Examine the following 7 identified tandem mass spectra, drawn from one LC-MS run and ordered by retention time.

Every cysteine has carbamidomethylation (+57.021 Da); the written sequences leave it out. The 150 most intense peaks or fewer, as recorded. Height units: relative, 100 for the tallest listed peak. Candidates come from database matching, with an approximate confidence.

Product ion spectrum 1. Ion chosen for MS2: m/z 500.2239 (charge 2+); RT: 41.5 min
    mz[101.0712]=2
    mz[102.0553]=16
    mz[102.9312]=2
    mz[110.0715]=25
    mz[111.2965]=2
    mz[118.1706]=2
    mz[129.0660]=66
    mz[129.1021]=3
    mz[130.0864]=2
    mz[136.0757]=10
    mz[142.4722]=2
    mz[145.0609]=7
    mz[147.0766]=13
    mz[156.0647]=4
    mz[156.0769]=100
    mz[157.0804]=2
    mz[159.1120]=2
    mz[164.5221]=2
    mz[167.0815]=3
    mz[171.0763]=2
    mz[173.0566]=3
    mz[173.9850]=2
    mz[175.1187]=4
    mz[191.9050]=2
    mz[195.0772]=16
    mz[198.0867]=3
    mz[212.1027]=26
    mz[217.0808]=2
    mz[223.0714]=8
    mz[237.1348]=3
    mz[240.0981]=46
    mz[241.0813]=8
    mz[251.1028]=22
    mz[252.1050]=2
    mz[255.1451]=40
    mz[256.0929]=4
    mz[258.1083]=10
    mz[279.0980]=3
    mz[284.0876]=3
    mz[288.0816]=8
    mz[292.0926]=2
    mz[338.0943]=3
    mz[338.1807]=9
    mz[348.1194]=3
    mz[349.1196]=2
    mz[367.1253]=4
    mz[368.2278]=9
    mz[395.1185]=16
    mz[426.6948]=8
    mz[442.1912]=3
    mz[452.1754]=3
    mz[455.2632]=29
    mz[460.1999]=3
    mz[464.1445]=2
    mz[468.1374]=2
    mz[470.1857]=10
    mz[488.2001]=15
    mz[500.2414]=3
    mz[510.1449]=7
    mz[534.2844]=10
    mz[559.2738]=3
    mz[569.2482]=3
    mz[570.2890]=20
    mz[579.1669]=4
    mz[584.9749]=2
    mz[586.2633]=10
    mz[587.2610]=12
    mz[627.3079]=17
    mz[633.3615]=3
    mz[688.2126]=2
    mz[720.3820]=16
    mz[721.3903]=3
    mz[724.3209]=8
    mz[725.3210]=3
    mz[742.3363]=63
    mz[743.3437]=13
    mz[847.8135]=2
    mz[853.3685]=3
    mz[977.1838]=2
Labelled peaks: y1+ +H (156.0769) | y2+ +V (255.1451) | y3+ +L (368.2278) | y4+ +S (455.2632) | y5+ +D (570.2890) | y6+ +G (627.3079) | y7+ +N[+0.9840] (742.3363) | b2+ +EQ (258.1083) | y2-H2O+ (237.1348) | y7-H2O+ (724.3209) | y8-NH3+ (853.3685) | y8-H2O++ (426.6948) | b2-H2O+ (240.0981) | b2-NH3+ (241.0813) | a1+ (102.0553) | int. N[+0.9840]G-CO (145.0609) | int. N[+0.9840]G (173.0566) | int. N[+0.9840]GD (288.0816) | imm Q (101.0712) | imm H (110.0715) | y1+ iso1 (157.0804) | y7-H2O+ iso1 (725.3210) | y7+ iso1 (743.3437)
Possible identities:
1. EQN[+0.9840]GDSLVH	0.99

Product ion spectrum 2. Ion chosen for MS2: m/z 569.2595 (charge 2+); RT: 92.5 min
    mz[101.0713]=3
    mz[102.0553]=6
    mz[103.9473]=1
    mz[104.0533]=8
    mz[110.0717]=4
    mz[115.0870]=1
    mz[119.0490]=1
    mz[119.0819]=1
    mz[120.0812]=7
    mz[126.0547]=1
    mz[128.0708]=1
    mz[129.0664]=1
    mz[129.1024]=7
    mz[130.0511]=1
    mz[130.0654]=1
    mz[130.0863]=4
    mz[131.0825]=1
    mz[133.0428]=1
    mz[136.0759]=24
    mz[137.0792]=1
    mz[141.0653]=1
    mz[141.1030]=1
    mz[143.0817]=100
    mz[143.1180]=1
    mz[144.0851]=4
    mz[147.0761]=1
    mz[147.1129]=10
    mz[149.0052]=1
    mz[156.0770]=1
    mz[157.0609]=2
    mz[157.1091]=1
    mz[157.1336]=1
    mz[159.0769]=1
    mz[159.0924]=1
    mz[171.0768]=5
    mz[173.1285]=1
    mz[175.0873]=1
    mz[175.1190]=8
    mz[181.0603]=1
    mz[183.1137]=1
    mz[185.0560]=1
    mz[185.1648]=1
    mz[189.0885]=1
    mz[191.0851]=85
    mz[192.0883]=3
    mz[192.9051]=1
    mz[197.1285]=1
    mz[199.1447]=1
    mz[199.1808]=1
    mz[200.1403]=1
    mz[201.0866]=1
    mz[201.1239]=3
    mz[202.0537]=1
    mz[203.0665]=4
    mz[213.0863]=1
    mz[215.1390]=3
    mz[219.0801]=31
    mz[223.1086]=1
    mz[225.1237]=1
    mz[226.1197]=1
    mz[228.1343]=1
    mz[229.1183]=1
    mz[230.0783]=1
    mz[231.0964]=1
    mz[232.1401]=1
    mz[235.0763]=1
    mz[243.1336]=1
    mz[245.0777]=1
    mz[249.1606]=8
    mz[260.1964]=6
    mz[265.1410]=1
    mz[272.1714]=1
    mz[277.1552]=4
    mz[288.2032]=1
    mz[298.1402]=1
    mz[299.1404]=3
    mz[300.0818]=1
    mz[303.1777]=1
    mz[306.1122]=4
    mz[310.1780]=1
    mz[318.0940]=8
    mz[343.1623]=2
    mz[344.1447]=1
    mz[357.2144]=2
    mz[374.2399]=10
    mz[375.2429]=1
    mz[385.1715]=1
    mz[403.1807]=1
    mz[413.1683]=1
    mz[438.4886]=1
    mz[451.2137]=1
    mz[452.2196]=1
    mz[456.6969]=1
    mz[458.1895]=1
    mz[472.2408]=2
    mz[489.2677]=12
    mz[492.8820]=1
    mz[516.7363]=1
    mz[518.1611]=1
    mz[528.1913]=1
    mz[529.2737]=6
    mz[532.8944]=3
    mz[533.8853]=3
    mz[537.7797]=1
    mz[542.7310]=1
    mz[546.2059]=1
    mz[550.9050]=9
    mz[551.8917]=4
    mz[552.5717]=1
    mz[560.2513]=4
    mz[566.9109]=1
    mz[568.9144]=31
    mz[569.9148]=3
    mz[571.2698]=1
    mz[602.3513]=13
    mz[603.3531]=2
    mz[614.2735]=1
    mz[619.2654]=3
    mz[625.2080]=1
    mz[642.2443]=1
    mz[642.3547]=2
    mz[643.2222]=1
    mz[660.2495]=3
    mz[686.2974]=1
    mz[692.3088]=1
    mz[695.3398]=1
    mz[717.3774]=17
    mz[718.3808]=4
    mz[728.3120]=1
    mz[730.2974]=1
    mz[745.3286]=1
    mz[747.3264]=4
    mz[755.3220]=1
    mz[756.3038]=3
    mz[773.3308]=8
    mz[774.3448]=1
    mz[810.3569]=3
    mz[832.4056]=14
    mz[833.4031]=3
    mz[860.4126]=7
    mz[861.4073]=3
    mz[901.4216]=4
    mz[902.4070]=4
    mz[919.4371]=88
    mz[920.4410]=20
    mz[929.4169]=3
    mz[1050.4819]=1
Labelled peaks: y1+ +K (147.1129) | y2+ +L (260.1964) | y3+ +N (374.2399) | y4+ +D (489.2677) | y5+ +L (602.3513) | y6+ +D (717.3774) | y7+ +D (832.4056) | y8+ +S (919.4371) | y9+ +M (1050.4819) | b2+ +SM (219.0801) | b3+ +S (306.1122) | y1-H2O+ (129.1024) | y1-NH3+ (130.0863) | y3-NH3+ (357.2144) | y4-NH3+ (472.2408) | y8-H2O+ (901.4216) | y8-NH3+ (902.4070) | y8-H2O++ (451.2137) | y9-H2O++ (516.7363) | b5-H2O+ (518.1611) | a2+ (191.0851) | precursor-H2O++ (560.2513) | int. SD-H2O (185.0560) | int. NL-CO (200.1403) | int. DL-CO (201.1239) | int. SD (203.0665) | int. NL (228.1343) | int. DL (229.1183) | int. DN (230.0783) | int. SDD-H2O (300.0818) | int. SDD (318.0940) | int. LDN (343.1623) | int. DDL (344.1447) | int. DLDN (458.1895) | imm M (104.0533) | a2+ iso1 (192.0883) | y3+ iso1 (375.2429) | y5+ iso1 (603.3531) | y6+ iso1 (718.3808) | y7+ iso1 (833.4031) | y8+ iso1 (920.4410)
Possible identities:
1. SMSDDLDNLK	0.99

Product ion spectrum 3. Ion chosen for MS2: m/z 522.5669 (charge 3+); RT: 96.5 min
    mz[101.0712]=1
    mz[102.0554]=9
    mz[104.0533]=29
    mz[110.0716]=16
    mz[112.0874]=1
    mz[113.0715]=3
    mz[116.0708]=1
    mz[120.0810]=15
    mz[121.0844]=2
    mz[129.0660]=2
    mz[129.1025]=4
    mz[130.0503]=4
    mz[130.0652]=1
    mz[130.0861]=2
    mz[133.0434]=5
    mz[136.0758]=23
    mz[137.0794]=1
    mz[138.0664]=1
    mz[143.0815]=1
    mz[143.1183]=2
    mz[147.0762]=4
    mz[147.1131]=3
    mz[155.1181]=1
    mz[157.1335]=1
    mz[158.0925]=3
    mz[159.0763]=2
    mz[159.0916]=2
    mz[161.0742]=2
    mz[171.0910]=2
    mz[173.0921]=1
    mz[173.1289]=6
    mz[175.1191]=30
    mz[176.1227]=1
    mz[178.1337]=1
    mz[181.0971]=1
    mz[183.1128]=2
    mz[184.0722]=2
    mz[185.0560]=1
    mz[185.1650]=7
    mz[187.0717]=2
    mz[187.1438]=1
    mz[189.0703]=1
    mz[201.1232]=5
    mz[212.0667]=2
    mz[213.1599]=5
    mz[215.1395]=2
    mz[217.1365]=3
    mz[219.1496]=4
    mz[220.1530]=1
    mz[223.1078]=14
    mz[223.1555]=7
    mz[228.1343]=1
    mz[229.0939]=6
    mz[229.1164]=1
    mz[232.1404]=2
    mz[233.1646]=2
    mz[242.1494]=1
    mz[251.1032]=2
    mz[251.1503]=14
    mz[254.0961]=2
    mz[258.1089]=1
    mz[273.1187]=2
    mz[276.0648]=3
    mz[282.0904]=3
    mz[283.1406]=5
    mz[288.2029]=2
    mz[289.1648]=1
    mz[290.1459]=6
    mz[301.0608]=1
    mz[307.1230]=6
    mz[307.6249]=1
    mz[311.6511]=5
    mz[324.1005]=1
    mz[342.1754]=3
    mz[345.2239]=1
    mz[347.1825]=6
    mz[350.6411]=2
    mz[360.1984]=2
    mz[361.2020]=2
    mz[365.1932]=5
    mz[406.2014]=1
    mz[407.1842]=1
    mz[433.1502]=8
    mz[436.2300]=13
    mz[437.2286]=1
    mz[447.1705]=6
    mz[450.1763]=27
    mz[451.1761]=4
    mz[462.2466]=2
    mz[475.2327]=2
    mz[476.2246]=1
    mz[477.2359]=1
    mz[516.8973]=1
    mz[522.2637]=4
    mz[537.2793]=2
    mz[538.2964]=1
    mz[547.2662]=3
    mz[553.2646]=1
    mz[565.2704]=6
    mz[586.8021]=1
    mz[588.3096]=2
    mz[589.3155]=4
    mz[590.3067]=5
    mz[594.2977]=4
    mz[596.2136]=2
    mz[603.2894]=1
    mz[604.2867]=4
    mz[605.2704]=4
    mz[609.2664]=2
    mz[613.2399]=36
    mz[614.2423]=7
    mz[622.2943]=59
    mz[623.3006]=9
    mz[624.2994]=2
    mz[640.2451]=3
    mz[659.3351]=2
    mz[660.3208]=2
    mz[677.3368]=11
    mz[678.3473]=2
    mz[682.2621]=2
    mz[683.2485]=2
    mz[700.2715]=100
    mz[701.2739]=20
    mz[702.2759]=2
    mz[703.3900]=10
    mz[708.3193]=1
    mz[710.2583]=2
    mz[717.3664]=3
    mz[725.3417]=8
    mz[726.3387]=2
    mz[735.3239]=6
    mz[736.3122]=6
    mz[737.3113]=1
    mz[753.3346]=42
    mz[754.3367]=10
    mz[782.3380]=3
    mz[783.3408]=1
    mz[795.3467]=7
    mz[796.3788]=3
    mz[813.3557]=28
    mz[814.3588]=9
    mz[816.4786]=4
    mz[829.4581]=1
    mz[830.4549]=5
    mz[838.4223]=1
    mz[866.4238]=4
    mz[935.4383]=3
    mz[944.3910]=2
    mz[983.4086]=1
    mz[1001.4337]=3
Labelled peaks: y1+ +R (175.1191) | y2+ +D (290.1459) | y3+ +C (450.1763) | y4+ +Y (613.2399) | y4++ (307.1230) | y5+ +S (700.2715) | y5++ (350.6411) | y6+ +L (813.3557) | y6++ (407.1842) | y7+ +M (944.3910) | b2+ +HL (251.1503) | b3+ +N (365.1932) | b4+ +A (436.2300) | b5+ +E (565.2704) | b5++ (283.1406) | b6+ +G (622.2943) | b6++ (311.6511) | b7+ +M (753.3346) | b8+ +L (866.4238) | y1-NH3+ (158.0925) | y2-NH3+ (273.1187) | y3-NH3+ (433.1502) | y4-NH3+ (596.2136) | y5-H2O+ (682.2621) | y5-NH3+ (683.2485) | y6-H2O+ (795.3467) | y8-H2O+ (983.4086) | b3-H2O+ (347.1825) | b5-H2O+ (547.2662) | b6-H2O+ (604.2867) | b6-NH3+ (605.2704) | b7-H2O+ (735.3239) | b7-NH3+ (736.3122) | b9-H2O+ (935.4383) | a2+ (223.1555) | a5+ (537.2793) | a6+ (594.2977) | a7+ (725.3417) | a8+ (838.4223) | precursor++ (783.3408) | int. EG-CO (159.0763) | int. GM-CO (161.0742) | int. LS-CO (173.1289) | int. LS-H2O (183.1128) | int. EG (187.0717) | int. GM (189.0703) | int. LS (201.1232) | int. SY-CO (223.1078) | int. LN (228.1343) | int. SY (251.1032) | int. AEG (258.1089) | int. CD (276.0648) | int. YC (324.1005) | imm E (102.0554) | imm M (104.0533) | imm H (110.0716) | imm R-NH3 (112.0874) | imm C(cam) (133.0434) | imm Y (136.0758) | imm Y iso1 (137.0794) | y1+ iso1 (176.1227) | y4++ iso1 (307.6249) | y3+ iso1 (451.1761) | y4+ iso1 (614.2423) | b6+ iso1 (623.3006) | b6+ iso2 (624.2994) | y5+ iso1 (701.2739) | y5+ iso2 (702.2759) | a7+ iso1 (726.3387) | b7-NH3+ iso1 (737.3113) | b7+ iso1 (754.3367) | y6+ iso1 (814.3588)
Possible identities:
1. HLNAEGMLSYCDR	0.99

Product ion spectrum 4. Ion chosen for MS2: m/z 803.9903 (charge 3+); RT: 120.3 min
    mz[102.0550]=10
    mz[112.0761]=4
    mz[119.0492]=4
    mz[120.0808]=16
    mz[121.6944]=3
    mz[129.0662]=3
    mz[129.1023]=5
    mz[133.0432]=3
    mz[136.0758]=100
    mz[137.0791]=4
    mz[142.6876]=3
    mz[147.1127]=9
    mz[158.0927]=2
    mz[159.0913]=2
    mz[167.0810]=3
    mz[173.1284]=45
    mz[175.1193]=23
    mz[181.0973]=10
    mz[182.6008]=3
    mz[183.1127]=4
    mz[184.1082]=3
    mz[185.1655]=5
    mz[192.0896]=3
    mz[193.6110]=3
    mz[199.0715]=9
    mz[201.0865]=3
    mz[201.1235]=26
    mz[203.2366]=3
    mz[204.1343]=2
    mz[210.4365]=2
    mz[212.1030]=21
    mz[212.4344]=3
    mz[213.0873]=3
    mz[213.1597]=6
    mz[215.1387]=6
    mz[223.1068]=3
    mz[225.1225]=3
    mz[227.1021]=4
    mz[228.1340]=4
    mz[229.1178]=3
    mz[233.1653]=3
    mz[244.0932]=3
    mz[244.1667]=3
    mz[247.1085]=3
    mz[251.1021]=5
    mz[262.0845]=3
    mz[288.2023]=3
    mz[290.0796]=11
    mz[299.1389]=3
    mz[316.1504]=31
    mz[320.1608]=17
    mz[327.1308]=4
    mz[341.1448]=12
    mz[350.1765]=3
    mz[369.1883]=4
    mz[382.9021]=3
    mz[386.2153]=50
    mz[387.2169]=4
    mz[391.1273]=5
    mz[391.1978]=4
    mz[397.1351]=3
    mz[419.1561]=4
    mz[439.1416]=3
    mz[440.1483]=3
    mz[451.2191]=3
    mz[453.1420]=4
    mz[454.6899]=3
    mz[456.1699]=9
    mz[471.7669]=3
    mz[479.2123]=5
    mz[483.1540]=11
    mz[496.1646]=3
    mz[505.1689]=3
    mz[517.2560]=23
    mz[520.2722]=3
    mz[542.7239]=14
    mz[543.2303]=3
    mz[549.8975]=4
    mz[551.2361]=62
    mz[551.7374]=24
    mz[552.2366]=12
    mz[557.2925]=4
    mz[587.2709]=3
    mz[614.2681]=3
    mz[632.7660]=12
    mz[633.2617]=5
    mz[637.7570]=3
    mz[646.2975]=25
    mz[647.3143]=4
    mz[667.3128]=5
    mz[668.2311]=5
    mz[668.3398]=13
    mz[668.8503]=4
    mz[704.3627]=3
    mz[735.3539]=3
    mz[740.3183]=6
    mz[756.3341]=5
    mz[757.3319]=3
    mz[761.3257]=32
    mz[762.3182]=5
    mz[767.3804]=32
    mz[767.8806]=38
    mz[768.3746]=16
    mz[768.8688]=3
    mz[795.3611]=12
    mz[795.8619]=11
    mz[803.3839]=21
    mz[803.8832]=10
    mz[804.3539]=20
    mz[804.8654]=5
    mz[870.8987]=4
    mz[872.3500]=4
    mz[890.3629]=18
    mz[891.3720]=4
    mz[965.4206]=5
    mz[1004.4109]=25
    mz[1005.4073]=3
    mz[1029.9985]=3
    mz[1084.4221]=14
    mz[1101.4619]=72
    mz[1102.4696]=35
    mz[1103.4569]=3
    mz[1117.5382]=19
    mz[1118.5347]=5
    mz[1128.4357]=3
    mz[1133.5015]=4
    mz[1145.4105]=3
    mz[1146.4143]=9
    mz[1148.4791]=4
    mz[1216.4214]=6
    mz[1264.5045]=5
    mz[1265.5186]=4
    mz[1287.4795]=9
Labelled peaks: y1+ +R (175.1193) | y3+ +PN (386.2153) | y3++ (193.6110) | y4+ +M (517.2560) | y5+ +E (646.2975) | y6+ +D (761.3257) | y7+ +E (890.3629) | y8+ +N (1004.4109) | y9+ +P (1101.4619) | y9++ (551.2361) | y10++ +Y (632.7660) | b2+ +SL (201.1235) | b3+ +D (316.1504) | b4+ +Y (479.2123) | y1-NH3+ (158.0927) | y3-NH3+ (369.1883) | y7-H2O+ (872.3500) | y9-NH3++ (542.7239) | b2-H2O+ (183.1127) | b9-H2O+ (1128.4357) | a2+ (173.1284) | a4+ (451.2191) | int. PN-CO (184.1082) | int. PN (212.1030) | int. LD (229.1178) | int. NE (244.0932) | int. TC (262.0845) | int. CE (290.0796) | int. PNE (341.1448) | int. TCE (391.1273) | int. CEY (453.1420) | int. PNED (456.1699) | int. NTCE (505.1689) | imm E (102.0550) | imm C(cam) (133.0432) | imm Y (136.0758) | imm Y iso1 (137.0791) | y3+ iso1 (387.2169) | y9-NH3++ iso1 (543.2303) | y9++ iso1 (551.7374) | y9++ iso2 (552.2366) | y10++ iso1 (633.2617) | y7+ iso1 (891.3720) | y8+ iso1 (1005.4073) | y9+ iso1 (1102.4696)
Possible identities:
1. SLDYYNTCEYPNEDEMPNR	0.99

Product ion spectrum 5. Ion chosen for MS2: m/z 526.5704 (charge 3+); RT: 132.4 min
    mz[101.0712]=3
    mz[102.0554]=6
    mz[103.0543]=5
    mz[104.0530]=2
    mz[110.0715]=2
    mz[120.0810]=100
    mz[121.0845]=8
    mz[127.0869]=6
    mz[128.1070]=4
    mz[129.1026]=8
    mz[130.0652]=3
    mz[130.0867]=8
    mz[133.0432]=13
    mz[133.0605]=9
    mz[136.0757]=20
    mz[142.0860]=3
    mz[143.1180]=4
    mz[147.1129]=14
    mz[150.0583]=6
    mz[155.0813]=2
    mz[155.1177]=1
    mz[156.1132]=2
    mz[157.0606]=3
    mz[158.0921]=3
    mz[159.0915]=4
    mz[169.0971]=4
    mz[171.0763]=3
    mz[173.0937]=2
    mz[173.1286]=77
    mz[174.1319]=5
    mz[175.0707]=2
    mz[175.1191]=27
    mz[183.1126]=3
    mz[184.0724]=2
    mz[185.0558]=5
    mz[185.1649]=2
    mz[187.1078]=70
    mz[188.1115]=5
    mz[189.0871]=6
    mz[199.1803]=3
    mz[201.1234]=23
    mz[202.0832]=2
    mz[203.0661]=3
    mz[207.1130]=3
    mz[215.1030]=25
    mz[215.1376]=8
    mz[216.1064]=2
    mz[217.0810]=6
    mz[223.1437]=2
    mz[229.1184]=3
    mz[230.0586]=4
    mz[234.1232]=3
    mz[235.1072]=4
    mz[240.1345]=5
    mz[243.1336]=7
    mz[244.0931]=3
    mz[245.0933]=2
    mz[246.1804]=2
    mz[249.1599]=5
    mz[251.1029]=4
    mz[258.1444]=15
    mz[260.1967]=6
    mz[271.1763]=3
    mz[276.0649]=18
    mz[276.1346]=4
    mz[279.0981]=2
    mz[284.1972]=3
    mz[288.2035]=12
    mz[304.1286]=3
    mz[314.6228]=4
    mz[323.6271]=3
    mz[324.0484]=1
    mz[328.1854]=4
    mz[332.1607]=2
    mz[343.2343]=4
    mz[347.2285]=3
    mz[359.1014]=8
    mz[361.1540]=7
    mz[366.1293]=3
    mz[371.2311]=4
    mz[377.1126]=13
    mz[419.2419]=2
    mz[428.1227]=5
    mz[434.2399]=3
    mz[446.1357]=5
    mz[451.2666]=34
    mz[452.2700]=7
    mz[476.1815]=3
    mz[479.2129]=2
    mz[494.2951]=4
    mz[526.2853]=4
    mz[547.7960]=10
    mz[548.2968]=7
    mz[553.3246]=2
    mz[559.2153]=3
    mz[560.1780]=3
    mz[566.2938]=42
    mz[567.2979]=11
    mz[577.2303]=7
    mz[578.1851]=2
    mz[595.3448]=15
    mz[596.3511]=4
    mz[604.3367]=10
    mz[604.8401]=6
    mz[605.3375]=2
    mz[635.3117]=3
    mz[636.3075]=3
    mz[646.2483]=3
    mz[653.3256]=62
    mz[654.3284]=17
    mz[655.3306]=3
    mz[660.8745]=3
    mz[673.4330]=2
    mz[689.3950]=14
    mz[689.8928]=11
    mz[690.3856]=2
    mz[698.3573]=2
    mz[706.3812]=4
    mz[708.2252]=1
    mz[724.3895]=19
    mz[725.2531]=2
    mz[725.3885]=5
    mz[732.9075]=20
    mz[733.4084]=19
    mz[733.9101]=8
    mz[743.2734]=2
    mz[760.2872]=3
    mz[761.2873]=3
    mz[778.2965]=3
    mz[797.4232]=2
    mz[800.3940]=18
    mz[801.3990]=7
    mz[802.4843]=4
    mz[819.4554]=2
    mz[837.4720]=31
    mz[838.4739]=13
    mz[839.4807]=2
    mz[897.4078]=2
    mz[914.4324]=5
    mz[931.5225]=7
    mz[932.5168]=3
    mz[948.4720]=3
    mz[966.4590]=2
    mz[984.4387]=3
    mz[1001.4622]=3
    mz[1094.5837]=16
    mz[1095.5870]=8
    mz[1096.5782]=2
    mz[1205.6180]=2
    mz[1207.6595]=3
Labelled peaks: y1+ +R (175.1191) | y2+ +I (288.2035) | y3+ +Y (451.2666) | y4+ +D (566.2938) | y5+ +S (653.3256) | y6+ +F (800.3940) | y7+ +N (914.4324) | y8+ +S (1001.4622) | b2+ +SI (201.1234) | b3+ +C (361.1540) | b4+ +D (476.1815) | b5+ +T (577.2303) | b7+ +SN (778.2965) | y1-NH3+ (158.0921) | y2-NH3+ (271.1763) | y3-NH3+ (434.2399) | y5-H2O+ (635.3117) | y7-NH3+ (897.4078) | y8-NH3+ (984.4387) | b2-H2O+ (183.1126) | b5-H2O+ (559.2153) | b6-H2O+ (646.2483) | b7-H2O+ (760.2872) | a2+ (173.1286) | int. TS-H2O (171.0763) | int. SD-CO (175.0707) | int. SN-H2O (184.0724) | int. SD-H2O (185.0558) | int. TS (189.0871) | int. SN (202.0832) | int. SD (203.0661) | int. FS-CO (207.1130) | int. DT (217.0810) | int. FS (235.1072) | int. DY-CO (251.1029) | int. CD (276.0649) | int. DY (279.0981) | int. CDT-H2O (359.1014) | int. SDY (366.1293) | int. CDT (377.1126) | int. SDYI (479.2129) | imm F (120.0810) | imm C(cam) (133.0432) | imm Y (136.0757) | imm F iso1 (121.0845) | a2+ iso1 (174.1319) | y3+ iso1 (452.2700) | y4+ iso1 (567.2979) | y5+ iso1 (654.3284) | y5+ iso2 (655.3306) | b7-H2O+ iso1 (761.2873) | y6+ iso1 (801.3990)
Possible identities:
1. SICDTSNFSDYIR	0.99

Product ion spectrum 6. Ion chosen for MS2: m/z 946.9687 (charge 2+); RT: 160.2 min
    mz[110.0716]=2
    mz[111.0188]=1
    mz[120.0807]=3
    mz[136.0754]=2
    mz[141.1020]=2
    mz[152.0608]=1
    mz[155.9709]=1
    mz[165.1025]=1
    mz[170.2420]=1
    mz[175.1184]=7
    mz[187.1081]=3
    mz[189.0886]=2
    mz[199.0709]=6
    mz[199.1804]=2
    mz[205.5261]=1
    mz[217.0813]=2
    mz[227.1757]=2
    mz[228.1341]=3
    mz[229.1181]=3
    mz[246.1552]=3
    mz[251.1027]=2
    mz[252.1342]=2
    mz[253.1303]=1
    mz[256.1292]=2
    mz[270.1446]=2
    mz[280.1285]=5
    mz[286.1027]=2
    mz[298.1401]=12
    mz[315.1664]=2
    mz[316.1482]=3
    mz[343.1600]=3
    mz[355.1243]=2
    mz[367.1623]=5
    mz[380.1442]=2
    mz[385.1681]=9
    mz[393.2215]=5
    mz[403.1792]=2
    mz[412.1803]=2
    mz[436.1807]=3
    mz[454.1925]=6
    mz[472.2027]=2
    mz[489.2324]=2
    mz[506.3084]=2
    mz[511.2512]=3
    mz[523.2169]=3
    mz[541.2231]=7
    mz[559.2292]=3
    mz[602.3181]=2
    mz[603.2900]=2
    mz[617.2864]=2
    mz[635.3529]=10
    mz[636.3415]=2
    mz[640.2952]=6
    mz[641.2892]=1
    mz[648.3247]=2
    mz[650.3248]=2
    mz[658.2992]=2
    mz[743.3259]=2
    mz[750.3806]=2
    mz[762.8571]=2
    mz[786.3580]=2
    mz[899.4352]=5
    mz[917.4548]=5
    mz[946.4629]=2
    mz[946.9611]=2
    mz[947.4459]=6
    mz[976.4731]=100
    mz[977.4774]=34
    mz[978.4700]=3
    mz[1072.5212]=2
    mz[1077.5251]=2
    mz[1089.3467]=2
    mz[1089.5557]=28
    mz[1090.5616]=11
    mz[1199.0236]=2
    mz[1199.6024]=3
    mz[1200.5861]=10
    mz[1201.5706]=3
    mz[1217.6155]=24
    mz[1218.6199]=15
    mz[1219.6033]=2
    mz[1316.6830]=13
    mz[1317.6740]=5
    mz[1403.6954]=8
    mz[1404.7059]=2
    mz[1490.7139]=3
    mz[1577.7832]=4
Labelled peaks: y1+ +R (175.1184) | y2+ +A (246.1552) | y3+ +F (393.2215) | y4+ +L (506.3084) | y5+ +E (635.3529) | y6+ +D (750.3806) | y8+ +PE (976.4731) | y9+ +L (1089.5557) | y10+ +Q (1217.6155) | y11+ +V (1316.6830) | y14+ +SSS (1577.7832) | b2+ +ES (217.0813) | b3+ +V (316.1482) | b4+ +S (403.1792) | b9+ (917.4548) | y9-NH3+ (1072.5212) | y10-H2O+ (1199.6024) | y10-NH3+ (1200.5861) | y11-NH3++ (650.3248) | b2-H2O+ (199.0709) | b3-H2O+ (298.1401) | b4-H2O+ (385.1681) | b5-H2O+ (472.2027) | b6-H2O+ (559.2292) | b7-H2O+ (658.2992) | b8-H2O+ (786.3580) | b9-H2O+ (899.4352) | a2+ (189.0886) | precursor++ (946.9611) | int. SV (187.1081) | int. VQ (228.1341) | int. SVQ (315.1664) | imm F (120.0807) | y8+ iso1 (977.4774) | y9+ iso1 (1090.5616) | y10+ iso1 (1218.6199)
Possible identities:
1. ESVSSSVQLPEDELFAR	0.99

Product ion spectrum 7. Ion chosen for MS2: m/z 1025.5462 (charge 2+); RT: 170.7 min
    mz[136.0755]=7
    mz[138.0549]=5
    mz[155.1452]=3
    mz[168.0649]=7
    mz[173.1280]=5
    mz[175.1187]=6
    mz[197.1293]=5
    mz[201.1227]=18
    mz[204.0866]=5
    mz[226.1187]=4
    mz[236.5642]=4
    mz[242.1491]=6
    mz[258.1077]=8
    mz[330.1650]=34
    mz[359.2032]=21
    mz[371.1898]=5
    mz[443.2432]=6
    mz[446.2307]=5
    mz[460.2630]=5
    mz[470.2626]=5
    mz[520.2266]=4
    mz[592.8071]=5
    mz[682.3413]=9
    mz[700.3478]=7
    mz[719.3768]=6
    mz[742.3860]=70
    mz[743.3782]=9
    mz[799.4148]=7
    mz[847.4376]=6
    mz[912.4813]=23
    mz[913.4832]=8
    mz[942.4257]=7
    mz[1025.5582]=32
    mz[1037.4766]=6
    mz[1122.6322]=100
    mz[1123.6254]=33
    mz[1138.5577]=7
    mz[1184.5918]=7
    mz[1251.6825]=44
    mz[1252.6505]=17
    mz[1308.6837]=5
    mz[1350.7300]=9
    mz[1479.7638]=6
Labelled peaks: y1+ +R (175.1187) | y3+ +PS (359.2032) | y4+ +S (446.2307) | y7+ +PQA (742.3860) | y9+ +GL (912.4813) | y11+ +PL (1122.6322) | y12+ +E (1251.6825) | y13+ +V (1350.7300) | y14+ +E (1479.7638) | b2+ +SL (201.1227) | b3+ +E (330.1650) | b4+ +L (443.2432) | b6+ +QE (700.3478) | b7+ +V (799.4148) | b12+ (1308.6837) | b6-H2O+ (682.3413) | a2+ (173.1280) | int. PQ (226.1187) | int. LQ (242.1491) | int. QE (258.1077) | int. ELQ (371.1898) | y9+ iso1 (913.4832)
Possible identities:
1. SLELQEVEPLGLPQASPSR	0.99

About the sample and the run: Sample source (organism): Homo sapiens. Fragmentation was carried out by HCD.